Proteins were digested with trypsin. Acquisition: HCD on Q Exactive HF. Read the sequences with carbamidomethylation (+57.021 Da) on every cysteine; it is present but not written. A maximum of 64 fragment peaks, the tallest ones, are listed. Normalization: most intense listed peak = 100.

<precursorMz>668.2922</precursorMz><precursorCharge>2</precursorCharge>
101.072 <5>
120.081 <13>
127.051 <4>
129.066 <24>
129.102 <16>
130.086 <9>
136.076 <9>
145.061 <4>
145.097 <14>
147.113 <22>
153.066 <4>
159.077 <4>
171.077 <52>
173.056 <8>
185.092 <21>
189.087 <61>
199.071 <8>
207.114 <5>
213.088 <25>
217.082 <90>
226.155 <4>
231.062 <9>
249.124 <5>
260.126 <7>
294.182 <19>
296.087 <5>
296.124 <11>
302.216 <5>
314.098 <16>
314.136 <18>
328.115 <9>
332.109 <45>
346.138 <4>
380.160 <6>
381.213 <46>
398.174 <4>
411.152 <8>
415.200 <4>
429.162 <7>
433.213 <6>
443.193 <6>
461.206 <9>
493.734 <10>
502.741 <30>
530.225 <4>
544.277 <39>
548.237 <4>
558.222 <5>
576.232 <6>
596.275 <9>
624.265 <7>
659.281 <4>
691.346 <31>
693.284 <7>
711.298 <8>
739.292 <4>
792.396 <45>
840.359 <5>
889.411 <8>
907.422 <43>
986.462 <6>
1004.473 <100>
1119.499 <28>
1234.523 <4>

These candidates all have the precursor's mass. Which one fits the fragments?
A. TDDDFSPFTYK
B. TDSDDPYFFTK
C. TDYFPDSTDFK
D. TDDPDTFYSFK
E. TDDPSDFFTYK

Answer: D

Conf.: 99%
Marked peaks: 1004.47 (y(8)), 217.08 (b(2)), 189.09 (a(2)), 381.21 (y(3)), 332.11 (b(3)), 792.40 (y(6)), 907.42 (y(7)), 544.28 (y(4)), 691.35 (y(5)), 502.74 (y(8)²⁺), 1119.50 (y(9)), 213.09 (int DP), 147.11 (y(1)), 185.09 (int DP-CO), 294.18 (y(2)), 314.14 (int PDT), 314.10 (b(3)-H2O), 129.10 (y(1)-H2O), 120.08 (F immonium), 296.12 (int PDT-H2O), 493.73 (y(8)-H2O²⁺), 328.12 (int DDP), 231.06 (int DD), 130.09 (y(1)-NH3), 461.21 (int PDTF), 136.08 (Y immonium), 889.41 (y(7)-H2O), 411.15 (b(4)-H2O), 711.30 (int PDTFYS), 199.07 (b(2)-H2O), 429.16 (b(4)), 624.27 (int PDTFY), 380.16 (int FYS-H2O), 986.46 (y(8)-H2O), 249.12 (int TF), 1234.52 (y(10)), 398.17 (int FYS), 659.28 (prec-H2O²⁺)